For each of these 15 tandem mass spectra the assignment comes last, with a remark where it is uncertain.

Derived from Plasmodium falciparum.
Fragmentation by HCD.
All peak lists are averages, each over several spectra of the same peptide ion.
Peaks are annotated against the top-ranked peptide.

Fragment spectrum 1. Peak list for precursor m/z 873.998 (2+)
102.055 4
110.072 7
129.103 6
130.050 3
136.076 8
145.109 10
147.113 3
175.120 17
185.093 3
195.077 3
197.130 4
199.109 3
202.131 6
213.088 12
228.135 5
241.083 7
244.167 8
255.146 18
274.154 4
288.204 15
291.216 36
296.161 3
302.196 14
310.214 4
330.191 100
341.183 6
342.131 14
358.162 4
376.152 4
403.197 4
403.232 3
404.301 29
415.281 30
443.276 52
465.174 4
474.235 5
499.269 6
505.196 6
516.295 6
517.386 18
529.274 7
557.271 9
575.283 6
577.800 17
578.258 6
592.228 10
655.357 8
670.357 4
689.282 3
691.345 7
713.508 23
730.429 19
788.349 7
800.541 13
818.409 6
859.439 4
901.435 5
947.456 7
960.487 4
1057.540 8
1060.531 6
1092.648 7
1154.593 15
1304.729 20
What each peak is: y1 +K[+144.1021] = 291.216; y2 +L = 404.301; y3 +I = 517.386; y5 +PV = 713.508; y6 +S = 800.541; y8 +YE = 1092.648; y10 +PD = 1304.729; b1 +[+144.1021]-G = 202.131; b2 +Q = 330.191; b3 +I = 443.276; b5 +PD = 655.357; b7 +YE = 947.456; a2 = 302.196; a3 = 415.281; int. SP = 185.093; int. PV = 197.130; int. PD = 213.088; int. PVI = 310.214; int. PDY = 376.152; int. PDYE = 505.196; int. PDYES = 592.228; int. PDYESP = 689.282; Imm-E = 102.055; Imm-Y = 136.076; cleaved tag = 145.109
Candidate sequences:
1) [+144.1021]-GQIPDYESPVILK[+144.1021] (0.99)
Chemical formula: C75[13C]6H131N17[15N]2O23

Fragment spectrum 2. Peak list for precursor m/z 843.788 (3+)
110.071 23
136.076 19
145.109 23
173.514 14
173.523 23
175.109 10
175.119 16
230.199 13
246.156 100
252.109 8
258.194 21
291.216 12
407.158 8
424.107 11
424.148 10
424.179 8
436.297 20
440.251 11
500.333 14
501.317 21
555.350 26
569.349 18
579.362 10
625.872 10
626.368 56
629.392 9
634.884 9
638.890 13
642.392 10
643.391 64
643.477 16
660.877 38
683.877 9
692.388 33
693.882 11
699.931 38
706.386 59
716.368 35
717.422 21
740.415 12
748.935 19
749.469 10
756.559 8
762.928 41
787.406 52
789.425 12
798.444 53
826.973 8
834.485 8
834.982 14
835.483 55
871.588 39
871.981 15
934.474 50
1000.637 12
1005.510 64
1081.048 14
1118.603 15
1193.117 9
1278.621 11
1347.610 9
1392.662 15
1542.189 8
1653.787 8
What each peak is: y1 +R = 175.119; y2 +A = 246.156; y7 = 716.368; y8 +A = 787.406; y9 +F = 934.474; y10 +A = 1005.510; y11 +L = 1118.603; y12 +C[+57.0215] = 1278.621; y13 +N = 1392.662; b1 +[+144.1021]-L = 258.194; b3 +IK[+144.1021] = 643.477; b4 +L = 756.559; b5 +D = 871.588; b5²⁺ = 436.297; b6 +E = 1000.637; b7²⁺ +H = 569.349; b8²⁺ +N = 626.368; b9²⁺ +C[+57.0215] = 706.386; b10²⁺ +L = 762.928; b11²⁺ +A = 798.444; b12²⁺ +F = 871.981; a1 = 230.199; int. HN = 252.109; int. K[+144.1021]LD = 501.317; Imm-H = 110.071; cleaved tag = 145.109
Candidate sequences:
1) [+144.1021]-LIK[+144.1021]LDEHNC[+57.0215]LAFAGLNADAR (0.99)
Chemical formula: C105[13C]6H181N31[15N]2O32S

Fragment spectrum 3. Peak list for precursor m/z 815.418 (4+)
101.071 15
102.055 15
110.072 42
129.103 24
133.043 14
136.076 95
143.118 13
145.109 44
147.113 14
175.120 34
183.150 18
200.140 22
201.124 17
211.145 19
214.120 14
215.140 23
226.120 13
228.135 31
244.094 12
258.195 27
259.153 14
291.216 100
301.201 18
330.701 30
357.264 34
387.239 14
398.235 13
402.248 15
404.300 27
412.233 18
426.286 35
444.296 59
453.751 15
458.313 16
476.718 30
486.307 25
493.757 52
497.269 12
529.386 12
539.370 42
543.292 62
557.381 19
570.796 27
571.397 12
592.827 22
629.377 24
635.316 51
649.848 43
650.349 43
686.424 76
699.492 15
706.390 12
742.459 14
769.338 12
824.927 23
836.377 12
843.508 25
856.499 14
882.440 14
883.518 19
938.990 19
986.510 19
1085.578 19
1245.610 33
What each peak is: y1 +R = 175.120; y6 = 836.377; y10 = 1245.610; y12²⁺ +MK[+144.1021] = 824.927; y13²⁺ +D = 882.440; y14²⁺ +I = 938.990; b3²⁺ +[+144.1021]-K[+144.1021]NE = 330.701; b4²⁺ +Y = 412.233; b7²⁺ +TSE = 570.796; b8²⁺ +E = 635.316; b5-H2O²⁺ = 453.751; b6-H2O²⁺ = 497.269; Imm-Q = 101.071; Imm-E = 102.055; Imm-Y = 136.076; cleaved tag = 145.109
Candidate sequences:
1) [+144.1021]-K[+144.1021]NEYTSEEIIDMK[+144.1021]PQLASQEMWR (0.90)
Chemical formula: C134[13C]9H228N35[15N]3O44S2

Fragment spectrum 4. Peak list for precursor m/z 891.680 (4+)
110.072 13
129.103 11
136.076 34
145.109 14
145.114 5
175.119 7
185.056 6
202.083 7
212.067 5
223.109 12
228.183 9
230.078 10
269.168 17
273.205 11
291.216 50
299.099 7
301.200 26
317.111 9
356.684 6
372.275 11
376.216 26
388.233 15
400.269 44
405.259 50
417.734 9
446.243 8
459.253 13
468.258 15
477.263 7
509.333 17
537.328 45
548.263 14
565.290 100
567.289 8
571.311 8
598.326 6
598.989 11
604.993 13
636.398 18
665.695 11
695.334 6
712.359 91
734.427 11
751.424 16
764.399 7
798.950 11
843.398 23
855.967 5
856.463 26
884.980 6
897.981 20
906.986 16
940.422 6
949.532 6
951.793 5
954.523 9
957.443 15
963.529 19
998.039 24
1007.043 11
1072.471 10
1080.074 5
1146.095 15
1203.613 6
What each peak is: y1 +K[+144.1021] = 291.216; y2 +N = 405.259; y3 +C[+57.0215] = 565.290; y4 +F = 712.359; y4²⁺ = 356.684; y5 +M = 843.398; y6 +N = 957.443; y7 +D = 1072.471; b2 +[+144.1021]-GV = 301.200; b3 +V = 400.269; b4 +H = 537.328; b4²⁺ = 269.168; b5 +V = 636.398; b6 +D = 751.424; b6²⁺ = 376.216; b8²⁺ +TT = 477.263; b10²⁺ +LE = 598.326; b11²⁺ +K[+144.1021] = 734.427; b12²⁺ +E = 798.950; b13²⁺ +D = 856.463; b13³⁺ = 571.311; b14²⁺ +T = 906.986; b14³⁺ = 604.993; b15²⁺ +L = 963.529; b16²⁺ +S = 1007.043; b18²⁺ +YD = 1146.095; b18³⁺ = 764.399; y2-NH3 = 388.233; y3-NH3 = 548.263; y4-NH3 = 695.334; y6-NH3 = 940.422; b7-H2O²⁺ = 417.734; b8-H2O²⁺ = 468.258; b14-H2O²⁺ = 897.981; b15-H2O²⁺ = 954.523; b16-H2O²⁺ = 998.039; a2 = 273.205; a3 = 372.275; a4 = 509.333; int. NS = 202.083; int. DN = 230.078; int. DNS-H2O = 299.099; int. DNS = 317.111; Imm-H = 110.072; Imm-Y = 136.076; cleaved tag = 145.109
Candidate sequences:
1) [+144.1021]-GVVHVDTTLEK[+144.1021]EDTLSYDNSDNMFC[+57.0215]NK[+144.1021] (0.99)
Chemical formula: C143[13C]9H239N38[15N]3O53S2

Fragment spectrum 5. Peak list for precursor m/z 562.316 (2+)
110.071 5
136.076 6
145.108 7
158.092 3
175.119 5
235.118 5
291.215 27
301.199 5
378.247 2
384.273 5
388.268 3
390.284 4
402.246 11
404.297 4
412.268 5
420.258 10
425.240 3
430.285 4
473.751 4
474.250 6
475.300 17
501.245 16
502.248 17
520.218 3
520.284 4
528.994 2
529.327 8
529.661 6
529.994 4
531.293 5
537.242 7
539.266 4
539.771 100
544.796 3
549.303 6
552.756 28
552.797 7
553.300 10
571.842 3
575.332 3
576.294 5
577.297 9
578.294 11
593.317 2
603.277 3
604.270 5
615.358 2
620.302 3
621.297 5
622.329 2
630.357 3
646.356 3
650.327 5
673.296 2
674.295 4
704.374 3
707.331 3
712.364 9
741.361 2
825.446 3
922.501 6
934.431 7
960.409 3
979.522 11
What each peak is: y1 +K[+144.1021] = 291.215; y2 +E = 420.258; y3 +E = 549.303; y4 +Y = 712.364; y5 +L = 825.446; y6 +P = 922.501; b3 +[+144.1021]-GPL = 412.268; b4 +Y = 575.332; b5 +E = 704.374; y2-H2O = 402.246; y3-H2O = 531.293; a3 = 384.273; Imm-Y = 136.076; cleaved tag = 145.108
Candidate sequences:
1) [+144.1021]-GPLYEEK[+144.1021] (0.99)
Chemical formula: C46[13C]6H82N10[15N]2O15

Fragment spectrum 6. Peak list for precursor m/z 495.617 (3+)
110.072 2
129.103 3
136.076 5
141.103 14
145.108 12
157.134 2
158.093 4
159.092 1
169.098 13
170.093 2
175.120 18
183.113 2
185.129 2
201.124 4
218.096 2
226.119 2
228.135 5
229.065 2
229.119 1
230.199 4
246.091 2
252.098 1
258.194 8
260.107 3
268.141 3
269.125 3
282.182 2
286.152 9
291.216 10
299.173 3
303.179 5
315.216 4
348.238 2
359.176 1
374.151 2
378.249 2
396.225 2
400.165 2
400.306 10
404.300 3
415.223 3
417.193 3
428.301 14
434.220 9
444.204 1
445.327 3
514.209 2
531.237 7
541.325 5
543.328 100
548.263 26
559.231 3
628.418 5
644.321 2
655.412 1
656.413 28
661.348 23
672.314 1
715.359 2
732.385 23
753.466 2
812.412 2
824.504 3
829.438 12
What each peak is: y1 +R = 175.120; y2 +Q = 303.179; y3 +M = 434.220; y4 +N = 548.263; y5 +L = 661.348; y6 +A = 732.385; y7 +P = 829.438; y7²⁺ = 415.223; b1 +[+144.1021]-I = 258.194; b2 +G = 315.216; b3 +L = 428.301; b4 +D = 543.328; b5 +L = 656.413; b6 +P = 753.466; b7 +A = 824.504; y1-NH3 = 158.093; y2-NH3 = 286.152; y3-NH3 = 417.193; y4-NH3 = 531.237; y5-NH3 = 644.321; y6-NH3 = 715.359; y7-NH3 = 812.412; a1 = 230.199; a3 = 400.306; a5 = 628.418; int. PA-CO = 141.103; int. AL-CO = 157.134; int. PA = 169.098; int. AL = 185.129; int. LD-CO = 201.124; int. NM-CO = 218.096; int. LN = 228.135; int. LD = 229.119; int. NM = 246.091; int. MQ = 260.107; int. LPA = 282.182; int. ALN = 299.173; int. LNM = 359.176; int. NMQ = 374.151; int. PALN = 396.225; cleaved tag = 145.108
Candidate sequences:
1) [+144.1021]-IGLDLPALNMQR (0.99)
Chemical formula: C62[13C]3H113N18[15N]O18S

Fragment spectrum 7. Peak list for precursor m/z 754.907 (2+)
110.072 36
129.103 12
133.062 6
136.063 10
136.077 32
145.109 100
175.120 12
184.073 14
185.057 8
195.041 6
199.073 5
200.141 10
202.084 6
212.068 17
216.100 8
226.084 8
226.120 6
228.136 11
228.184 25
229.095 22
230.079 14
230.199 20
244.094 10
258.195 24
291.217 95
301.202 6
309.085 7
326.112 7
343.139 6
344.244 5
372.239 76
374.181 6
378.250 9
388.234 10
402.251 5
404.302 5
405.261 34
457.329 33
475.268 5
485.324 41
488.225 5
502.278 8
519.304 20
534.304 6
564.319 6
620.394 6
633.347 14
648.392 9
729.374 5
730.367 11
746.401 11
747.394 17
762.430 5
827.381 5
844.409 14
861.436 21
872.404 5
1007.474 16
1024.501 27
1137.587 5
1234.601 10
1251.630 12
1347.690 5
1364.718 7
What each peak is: y1 +K[+144.1021] = 291.217; y2 +N = 405.261; y3 +N = 519.304; y4 +N = 633.347; y5 +N = 747.394; y6 +N = 861.436; y7 +Y = 1024.501; y8 +I = 1137.587; y9 +N = 1251.630; b1 +[+144.1021]-I = 258.195; b2 +N = 372.239; b3 +I = 485.324; b4 +Y = 648.392; b5 +N = 762.430; y2-NH3 = 388.234; y3-NH3 = 502.278; y5-NH3 = 730.367; y6-NH3 = 844.409; y7-NH3 = 1007.474; y9-NH3 = 1234.601; a1 = 230.199; a2 = 344.244; a3 = 457.329; a4 = 620.394; prec-NH3²⁺ = 746.401; int. NI-CO = 200.141; int. NI = 228.136; int. NN = 229.095; int. NNN = 343.139; Imm-Y = 136.077; cleaved tag = 145.109
Candidate sequences:
1) [+144.1021]-INIYNNNNNK[+144.1021] (0.99)
Chemical formula: C59[13C]6H105N19[15N]2O20

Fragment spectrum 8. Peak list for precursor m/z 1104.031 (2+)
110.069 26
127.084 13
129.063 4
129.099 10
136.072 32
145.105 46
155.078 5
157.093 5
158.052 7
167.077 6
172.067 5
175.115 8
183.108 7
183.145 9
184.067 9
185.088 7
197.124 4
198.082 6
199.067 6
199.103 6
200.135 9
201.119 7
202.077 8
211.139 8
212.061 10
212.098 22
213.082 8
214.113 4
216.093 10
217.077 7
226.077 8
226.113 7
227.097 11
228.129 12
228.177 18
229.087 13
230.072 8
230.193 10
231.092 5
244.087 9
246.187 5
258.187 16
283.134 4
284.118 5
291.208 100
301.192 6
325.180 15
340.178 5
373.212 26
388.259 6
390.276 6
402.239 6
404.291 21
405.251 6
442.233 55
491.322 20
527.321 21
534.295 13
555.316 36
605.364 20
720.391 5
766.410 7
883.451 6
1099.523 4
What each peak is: y1 +K[+144.1021] = 291.208; y2 +I = 404.291; y3 +S = 491.322; y4 +N = 605.364; y5 +D = 720.391; y6 +Y = 883.451; y8 +SE = 1099.523; b1 +[+144.1021]-I = 258.187; b2 +D = 373.212; b3-H3PO4 = 442.233; b4-H3PO4 = 555.316; b6-H3PO4 = 766.410; a1 = 230.193; int. LPN = 325.180; Imm-Y = 136.072; cleaved tag = 145.105
Candidate sequences:
1) [+144.1021]-IDS[+79.9663]LPNIMSEYDNSIK[+144.1021] (0.99)
Chemical formula: C87[13C]6H152N21[15N]2O34PS

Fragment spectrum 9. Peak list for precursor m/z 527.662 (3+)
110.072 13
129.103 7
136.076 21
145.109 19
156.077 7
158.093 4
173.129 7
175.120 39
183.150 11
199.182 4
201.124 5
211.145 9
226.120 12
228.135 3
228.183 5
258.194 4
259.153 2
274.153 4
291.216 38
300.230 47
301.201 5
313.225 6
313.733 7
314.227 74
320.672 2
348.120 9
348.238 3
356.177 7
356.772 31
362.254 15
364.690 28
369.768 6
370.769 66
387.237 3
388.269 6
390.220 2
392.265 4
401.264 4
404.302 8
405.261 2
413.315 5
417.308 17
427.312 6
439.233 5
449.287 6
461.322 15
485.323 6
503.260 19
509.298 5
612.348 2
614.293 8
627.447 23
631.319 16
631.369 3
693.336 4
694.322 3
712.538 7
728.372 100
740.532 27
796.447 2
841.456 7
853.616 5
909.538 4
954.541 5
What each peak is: y1 +R = 175.120; y4 +NVD = 503.260; y5 +Q = 631.319; y6 +P = 728.372; y6²⁺ = 364.690; y7 +I = 841.456; y8 +L = 954.541; b1 +[+144.1021]-K[+144.1021] = 417.308; b3 +PI = 627.447; b3²⁺ = 314.227; b4 +L = 740.532; b4²⁺ = 370.769; b5 +I = 853.616; b5²⁺ = 427.312; y1-NH3 = 158.093; y5-NH3 = 614.293; y6-NH3²⁺ = 356.177; b4-NH3²⁺ = 362.254; a4 = 712.538; int. PI-CO = 183.150; int. PI = 211.145; int. PQ = 226.120; int. PQNV = 439.233; cleaved tag = 145.109
Candidate sequences:
1) [+144.1021]-K[+144.1021]PILIPQNVDR (0.99)
Chemical formula: C66[13C]6H125N19[15N]2O18

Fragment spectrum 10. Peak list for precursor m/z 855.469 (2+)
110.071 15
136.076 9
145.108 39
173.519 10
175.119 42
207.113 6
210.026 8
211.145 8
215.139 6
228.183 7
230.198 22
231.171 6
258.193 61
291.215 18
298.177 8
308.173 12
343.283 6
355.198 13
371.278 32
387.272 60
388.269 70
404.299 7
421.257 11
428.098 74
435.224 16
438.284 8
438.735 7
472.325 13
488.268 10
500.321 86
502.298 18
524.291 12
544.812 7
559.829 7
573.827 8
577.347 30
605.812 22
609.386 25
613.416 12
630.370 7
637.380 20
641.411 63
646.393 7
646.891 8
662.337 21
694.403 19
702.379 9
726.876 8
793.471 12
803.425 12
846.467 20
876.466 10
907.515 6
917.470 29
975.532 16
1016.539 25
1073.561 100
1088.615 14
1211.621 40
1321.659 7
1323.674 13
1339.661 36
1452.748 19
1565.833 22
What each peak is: y1 +R = 175.119; y3 +LV = 387.272; y4 +D = 502.298; y6 +AE = 702.379; y7 +T = 803.425; y8 +N = 917.470; y9 +V = 1016.539; y10 +G = 1073.561; y11²⁺ +H = 605.812; y12 +E = 1339.661; y13 +I = 1452.748; y13²⁺ = 726.876; b1 +[+144.1021]-L = 258.193; b2 +I = 371.278; b3 +E = 500.321; b4 +H = 637.380; b5 +G = 694.403; b6 +V = 793.471; b7 +N = 907.515; b11 = 1323.674; b11²⁺ = 662.337; y12-H2O = 1321.659; a1 = 230.198; a2 = 343.283; a3 = 472.325; a4 = 609.386; prec-H2O²⁺ = 846.467; Imm-H = 110.071; cleaved tag = 145.108
Candidate sequences:
1) [+144.1021]-LIEHGVNTAEDLVR (0.99)
Chemical formula: C71[13C]3H124N21[15N]O24

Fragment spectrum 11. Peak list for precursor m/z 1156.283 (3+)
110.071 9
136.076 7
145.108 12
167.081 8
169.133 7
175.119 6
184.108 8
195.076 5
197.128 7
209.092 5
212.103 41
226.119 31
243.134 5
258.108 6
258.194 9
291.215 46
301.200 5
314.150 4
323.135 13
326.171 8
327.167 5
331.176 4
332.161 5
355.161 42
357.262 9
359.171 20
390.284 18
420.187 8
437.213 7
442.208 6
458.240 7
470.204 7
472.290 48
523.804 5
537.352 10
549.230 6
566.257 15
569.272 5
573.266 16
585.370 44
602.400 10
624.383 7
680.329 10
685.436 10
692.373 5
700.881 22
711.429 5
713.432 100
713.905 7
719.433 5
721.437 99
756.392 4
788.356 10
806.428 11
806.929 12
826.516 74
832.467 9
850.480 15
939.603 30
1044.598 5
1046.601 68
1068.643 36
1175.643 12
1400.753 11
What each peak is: y1 +K[+144.1021] = 291.215; y2 +V = 390.284; y3 +F = 537.352; y4 +S = 624.383; y5 +P = 721.437; y6 +E = 850.480; y8 +PV = 1046.601; y8²⁺ = 523.804; y9 +E = 1175.643; y11 +PQ = 1400.753; y11²⁺ = 700.881; y13²⁺ +PN = 806.428; b1 +[+144.1021]-I = 258.194; b2 +V = 357.262; b3 +D = 472.290; b4 +L = 585.370; b5 +Q = 713.432; b6 +I = 826.516; b7 +I = 939.603; b8 +E = 1068.643; y6-H2O = 832.467; y11-NH3²⁺ = 692.373; a5 = 685.436; int. PV-CO = 169.133; int. PN-CO = 184.108; int. PV = 197.128; int. PN = 212.103; int. QP = 226.119; int. IE = 243.134; int. QE = 258.108; int. PSF-H2O = 314.150; int. EPV = 326.171; int. PSF = 332.161; int. PQE = 355.161; int. PNF = 359.171; int. QPNP = 437.213; int. PNFV = 458.240; int. PNPQE = 566.257; int. PNFVD = 573.266; int. PQEPVE = 680.329; cleaved tag = 145.108; y13²⁺+i = 806.929
Candidate sequences:
1) [+144.1021]-IVDLQIIEPNFVDSQPNPQEPVEPSFVK[+144.1021] (0.99)
Chemical formula: C153[13C]6H248N36[15N]2O48

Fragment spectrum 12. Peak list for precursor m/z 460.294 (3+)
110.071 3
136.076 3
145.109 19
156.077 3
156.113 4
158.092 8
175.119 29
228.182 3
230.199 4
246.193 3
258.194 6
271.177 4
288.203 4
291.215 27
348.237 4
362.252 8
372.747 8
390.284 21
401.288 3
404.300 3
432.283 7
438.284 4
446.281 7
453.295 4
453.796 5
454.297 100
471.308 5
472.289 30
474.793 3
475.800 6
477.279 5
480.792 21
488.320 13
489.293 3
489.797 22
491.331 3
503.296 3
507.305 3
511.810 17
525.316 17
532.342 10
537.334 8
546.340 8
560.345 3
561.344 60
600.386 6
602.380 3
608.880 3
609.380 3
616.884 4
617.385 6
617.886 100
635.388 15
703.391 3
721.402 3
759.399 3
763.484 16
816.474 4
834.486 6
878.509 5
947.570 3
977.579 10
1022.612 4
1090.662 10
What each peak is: y1 +R = 175.119; y2 +I = 288.203; y3 +I = 401.288; y4 +S = 488.320; y5 +F = 635.388; y6²⁺ +K[+144.1021] = 454.297; y7 +D = 1022.612; y7²⁺ = 511.810; y8²⁺ +V = 561.344; b1 +[+144.1021]-I = 258.194; b3 +VD = 472.289; b4²⁺ +K[+144.1021] = 372.747; b5²⁺ +F = 446.281; b6²⁺ +S = 489.797; b7²⁺ +I = 546.340; y1-NH3 = 158.092; y2-NH3 = 271.177; y7-NH3²⁺ = 503.296; b6-H2O²⁺ = 480.792; b7-H2O²⁺ = 537.334; a1 = 230.199; int. K[+144.1021]FS-H2O = 489.293; int. K[+144.1021]FS = 507.305; cleaved tag = 145.109
Candidate sequences:
1) [+144.1021]-IVDK[+144.1021]FSIIR (0.99)
Chemical formula: C59[13C]6H111N15[15N]2O15

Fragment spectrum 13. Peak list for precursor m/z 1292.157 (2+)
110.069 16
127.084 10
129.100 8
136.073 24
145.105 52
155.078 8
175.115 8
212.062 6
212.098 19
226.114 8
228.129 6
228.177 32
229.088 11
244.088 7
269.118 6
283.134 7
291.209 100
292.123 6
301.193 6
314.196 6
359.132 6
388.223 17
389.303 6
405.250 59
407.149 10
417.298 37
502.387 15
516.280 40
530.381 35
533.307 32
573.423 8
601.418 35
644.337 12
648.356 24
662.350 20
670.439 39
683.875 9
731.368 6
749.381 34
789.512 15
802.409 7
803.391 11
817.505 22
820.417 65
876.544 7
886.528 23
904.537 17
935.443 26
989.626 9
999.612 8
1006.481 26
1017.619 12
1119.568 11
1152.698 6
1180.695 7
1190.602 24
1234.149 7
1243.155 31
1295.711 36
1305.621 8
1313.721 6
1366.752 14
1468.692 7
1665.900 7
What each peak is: y1 +K[+144.1021] = 291.209; y2 +N = 405.250; y3 +Q = 533.307; y4 +E = 662.350; y5 +S = 749.381; y6 +A = 820.417; y7 +D = 935.443; y8 +A = 1006.481; y9 +L = 1119.568; y10 +A = 1190.602; y11 +D = 1305.621; y12 +Y = 1468.692; b1 +[+144.1021]-K[+144.1021] = 417.298; b2 +L = 530.381; b3 +A = 601.418; y2-NH3 = 388.223; y3-NH3 = 516.280; y4-H2O = 644.337; y5-H2O = 731.368; y6-H2O = 802.409; y6-NH3 = 803.391; b4-H2O = 670.439; b5-H2O = 817.505; b6-H3PO4 = 904.537; b7-H3PO4 = 1017.619; b8-H3PO4 = 1180.695; b9-H3PO4 = 1295.711; b9-H3PO4²⁺ = 648.356; b10-H3PO4 = 1366.752; b10-H3PO4²⁺ = 683.875; b13-H3PO4 = 1665.900; a1 = 389.303; a2 = 502.387; a3 = 573.423; prec-H3PO4²⁺ = 1243.155; Imm-Y = 136.073; cleaved tag = 145.105
Candidate sequences:
1) [+144.1021]-K[+144.1021]LASFS[+79.9663]LYDALADASEQNK[+144.1021] (0.55)
2) [+144.1021]-K[+144.1021]LAS[+79.9663]FSLYDALADASEQNK[+144.1021] (0.45)
The doubt is over which residue is modified.

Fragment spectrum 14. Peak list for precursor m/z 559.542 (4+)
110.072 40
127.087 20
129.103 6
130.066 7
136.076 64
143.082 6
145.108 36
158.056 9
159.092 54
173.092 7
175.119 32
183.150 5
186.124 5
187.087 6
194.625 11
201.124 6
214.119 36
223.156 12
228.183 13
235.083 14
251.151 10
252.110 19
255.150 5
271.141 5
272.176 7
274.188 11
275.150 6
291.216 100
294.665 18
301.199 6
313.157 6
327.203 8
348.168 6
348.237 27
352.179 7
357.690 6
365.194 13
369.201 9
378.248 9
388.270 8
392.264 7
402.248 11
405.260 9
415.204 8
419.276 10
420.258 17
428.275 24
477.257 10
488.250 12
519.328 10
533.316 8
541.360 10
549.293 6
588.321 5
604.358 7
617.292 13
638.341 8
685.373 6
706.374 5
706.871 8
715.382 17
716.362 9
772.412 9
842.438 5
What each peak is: y1 +K[+144.1021] = 291.216; y2 +H = 428.275; y3 +I = 541.360; b2 +[+144.1021]-HS = 369.201; b5 +PTA = 638.341; y1-NH3 = 274.188; b4-H2O = 549.293; b4-H2O²⁺ = 275.150; Imm-H = 110.072; Imm-Y = 136.076; cleaved tag = 145.108
Candidate sequences:
1) [+144.1021]-HSPTAYTADTFMQVIHK[+144.1021] (0.90)
Chemical formula: C95[13C]6H155N25[15N]2O28S

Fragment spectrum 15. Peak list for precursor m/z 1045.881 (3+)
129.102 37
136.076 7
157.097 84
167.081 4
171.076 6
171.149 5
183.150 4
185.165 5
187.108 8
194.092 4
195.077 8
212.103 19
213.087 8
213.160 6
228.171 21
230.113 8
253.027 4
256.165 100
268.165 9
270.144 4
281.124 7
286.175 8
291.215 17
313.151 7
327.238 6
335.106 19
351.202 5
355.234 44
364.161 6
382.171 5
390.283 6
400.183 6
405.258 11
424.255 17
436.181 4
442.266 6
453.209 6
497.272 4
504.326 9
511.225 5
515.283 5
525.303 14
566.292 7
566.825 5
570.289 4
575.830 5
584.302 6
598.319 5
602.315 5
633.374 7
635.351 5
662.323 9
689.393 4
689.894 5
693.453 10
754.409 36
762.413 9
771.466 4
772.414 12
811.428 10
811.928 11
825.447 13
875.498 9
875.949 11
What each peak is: y1 +K[+144.1021] = 291.215; y2 +N = 405.258; y3 +V = 504.326; y4 +E = 633.374; y5 +E = 762.413; y6 +I = 875.498; b3 +[+144.1021]-LYK[+144.1021] = 693.453; b7²⁺ = 575.830; b9²⁺ +LN = 689.393; b11²⁺ +ED = 811.428; b12²⁺ +E = 875.949; b7-H2O²⁺ = 566.825; Imm-Y = 136.076; b9²⁺+i = 689.894; b11²⁺+i = 811.928
Candidate sequences:
1) [+144.1021]-LYK[+144.1021]PIC[+57.0215]SLNEDEYYALIEEVNK[+144.1021] (0.90)
Chemical formula: C134[13C]9H223N30[15N]3O43S